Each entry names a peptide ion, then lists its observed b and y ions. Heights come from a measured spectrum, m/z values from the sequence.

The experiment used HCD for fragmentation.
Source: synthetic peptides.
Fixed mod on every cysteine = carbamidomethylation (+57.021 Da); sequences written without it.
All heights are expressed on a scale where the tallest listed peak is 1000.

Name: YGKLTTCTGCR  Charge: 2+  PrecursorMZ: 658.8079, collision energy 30
175.119 60 y1
221.092 40 b2
349.187 240 b3
392.171 50 y3
462.271 430 b4
493.219 80 y4
548.766 270 y9 2+
563.319 90 b5
577.276 220 y10 2+
653.249 120 y5
664.366 20 b6
754.297 360 y6
855.345 1000 y7
925.445 10 b8
968.429 700 y8
1096.524 30 y9
1153.545 20 y10

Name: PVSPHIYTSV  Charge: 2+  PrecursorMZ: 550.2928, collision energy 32
118.086 410 y1
197.128 500 b2
205.118 780 y2
259.640 450 b5 2+
284.160 200 b3
306.166 90 y3
316.182 480 b6 2+
397.713 280 b7 2+
448.237 60 b8 2+
469.229 80 y4
518.272 1000 b5
631.356 440 b6
719.372 260 y6
794.420 220 b7
816.425 120 y7
895.467 160 b8
903.457 280 y8
1002.525 120 y9

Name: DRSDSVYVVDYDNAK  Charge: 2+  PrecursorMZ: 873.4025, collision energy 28
147.113 310 y1
218.150 320 y2
272.135 60 b2
332.193 530 y3
359.167 60 b3
412.183 50 b7 2+
447.220 220 y4
461.717 70 b8 2+
474.194 330 b4
511.251 60 b9 2+
561.226 60 b5
568.765 40 b10 2+
610.283 770 y5
660.295 260 b6
725.310 430 y6
800.350 220 b14 2+
815.889 760 y14 2+
823.358 390 b7
824.378 390 y7
922.427 660 b8
923.447 280 y8
1021.495 640 b9
1086.510 170 y9
1136.522 1000 b10
1185.579 20 y10
1272.611 160 y11
1299.585 170 b11
1387.638 30 y12
1414.612 510 b12
1528.655 180 b13
1599.692 150 b14

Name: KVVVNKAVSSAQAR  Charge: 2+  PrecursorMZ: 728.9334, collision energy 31
175.119 120 y1
228.171 70 b2
246.156 30 y2
327.239 240 b3
426.307 260 b4
445.252 60 y4
459.262 40 y9 2+
516.283 60 y10 2+
532.284 110 y5
540.350 110 b5
565.817 130 y11 2+
615.352 620 y12 2+
619.316 430 y6
664.886 210 y13 2+
668.445 210 b6
718.384 440 y7
739.482 90 b7
789.421 1000 y8
838.551 130 b8
917.516 370 y9
1031.559 780 y10
1130.628 550 y11
1229.696 250 y12
1282.748 40 b13

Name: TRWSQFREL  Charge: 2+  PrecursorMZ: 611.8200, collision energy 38
132.102 170 y1
258.156 290 b2
417.246 90 y3
444.235 60 b3
481.751 300 b7 2+
531.267 180 b4
546.273 100 b8 2+
561.296 70 y8 2+
564.314 160 y4
659.326 490 b5
692.373 180 y5
779.405 720 y6
806.394 250 b6
965.484 1000 y7

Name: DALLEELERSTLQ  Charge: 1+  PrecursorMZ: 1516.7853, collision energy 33
147.076 40 y1
187.071 30 b2
260.160 20 y2
300.155 240 b3
413.239 160 b4
542.282 200 b5
604.341 760 y5
671.325 390 b6
733.384 90 y6
784.409 210 b7
846.468 460 y7
913.451 130 b8
975.511 510 y8
1069.552 320 b9
1104.553 50 y9
1156.584 80 b10
1217.637 40 y10
1257.632 60 b11
1330.721 50 y11
1370.716 250 b12
1401.758 1000 y12

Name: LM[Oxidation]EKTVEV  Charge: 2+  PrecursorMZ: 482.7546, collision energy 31
118.086 1000 y1
247.129 193 y2
261.127 316 b2
346.197 53 y3
390.169 246 b3
424.215 70 b7 2+
518.264 175 b4
575.340 175 y5
619.312 333 b5
704.383 438 y6
718.380 386 b6
847.423 368 b7
851.418 456 y7

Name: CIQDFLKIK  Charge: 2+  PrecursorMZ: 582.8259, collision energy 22
147.113 270 y1
260.197 230 y2
274.122 580 b2
388.292 160 y3
402.181 170 b3
446.269 60 y7 2+
501.376 80 y4
502.811 80 y8 2+
509.773 20 b8 2+
517.208 220 b4
648.444 280 y5
664.276 110 b5
763.471 360 y6
777.360 140 b6
891.530 1000 y7
905.455 70 b7
1004.614 40 y8
1018.539 260 b8

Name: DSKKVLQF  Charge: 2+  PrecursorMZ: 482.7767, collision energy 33
166.086 1000 y1
203.066 120 b2
294.145 190 y2
331.161 70 b3
336.208 100 b6 2+
381.747 70 y6 2+
400.237 110 b7 2+
425.263 380 y7 2+
459.256 170 b4
558.325 360 b5
634.392 270 y5
671.409 290 b6
762.487 130 y6
799.467 120 b7

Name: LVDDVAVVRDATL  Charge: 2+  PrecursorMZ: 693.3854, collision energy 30
213.160 450 b2
233.150 90 y2
328.187 130 b3
443.214 390 b4
484.282 90 b9 2+
541.796 40 b10 2+
542.282 80 b5
575.315 240 y5
577.314 40 b11 2+
613.319 90 b6
674.383 370 y6
712.388 40 b7
773.452 400 y7
844.489 1000 y8
943.557 210 y9
1058.584 110 y10
1153.621 110 b11
1173.611 760 y11
1272.679 60 y12

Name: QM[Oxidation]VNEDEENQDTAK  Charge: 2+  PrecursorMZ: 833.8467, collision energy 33
147.113 364 y1
218.150 345 y2
276.101 854 b2
319.198 600 y3
375.170 182 b3
434.225 473 y4
489.213 36 b4
562.283 255 y5
618.255 18 b5
676.326 582 y6
805.369 527 y7
934.411 600 y8
1049.438 1000 y9
1178.481 545 y10
1292.524 927 y11
1391.592 727 y12
1538.628 18 y13

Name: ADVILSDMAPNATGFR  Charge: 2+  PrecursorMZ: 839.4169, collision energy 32
175.119 80 y1
187.071 70 b2
286.140 1000 b3
322.187 20 y2
379.209 80 y3
399.224 420 b4
480.257 80 y4
512.308 90 b5
551.294 30 y5
599.340 20 b6
665.337 40 y6
714.367 30 b7
762.389 940 y7
833.426 440 y8
845.407 10 b8
964.467 400 y9
1079.494 300 y10
1166.526 880 y11
1279.610 500 y12
1392.694 60 y13

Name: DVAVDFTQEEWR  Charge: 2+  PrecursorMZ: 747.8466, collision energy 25
175.119 50 y1
215.103 390 b2
286.140 770 b3
361.198 90 y2
385.208 140 b4
490.241 80 y3
498.233 30 y7 2+
500.235 60 b5
555.746 20 y8 2+
605.280 60 y9 2+
619.283 100 y4
640.799 90 y10 2+
647.304 40 b6
747.342 190 y5
748.351 60 b7
848.390 290 y6
995.458 300 y7
1110.485 1000 y8
1209.553 300 y9
1280.591 210 y10

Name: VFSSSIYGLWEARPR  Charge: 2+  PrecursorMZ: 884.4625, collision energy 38
175.119 1000 y1
247.144 720 b2
272.172 650 y2
334.176 410 b3
499.310 410 y4
574.304 200 y9 2+
628.353 170 y5
717.878 160 y12 2+
797.407 240 b14 2+
814.432 250 y6
834.928 140 y14 2+
984.537 180 y8
1147.601 440 y9